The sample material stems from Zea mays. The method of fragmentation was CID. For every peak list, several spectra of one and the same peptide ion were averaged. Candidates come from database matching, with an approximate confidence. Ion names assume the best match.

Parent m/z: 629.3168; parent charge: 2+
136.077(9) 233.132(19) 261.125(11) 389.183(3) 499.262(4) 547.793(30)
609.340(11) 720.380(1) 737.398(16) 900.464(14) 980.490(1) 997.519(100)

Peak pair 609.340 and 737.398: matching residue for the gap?
Taking the difference yields 128.058, in agreement with glutamine (Q), residue mass 128.059.

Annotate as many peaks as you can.
  609.340 y5
  737.398 y6
  900.464 y7
  997.519 y8
  499.262 y8^2+
  547.793 y9^2+
  261.125 b2
  720.380 y6-NH3
  980.490 y8-NH3
  233.132 a2
  389.183 internal-PYQ
  136.077 immonium Y

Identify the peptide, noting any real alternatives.
YPPYQSIFSR 99%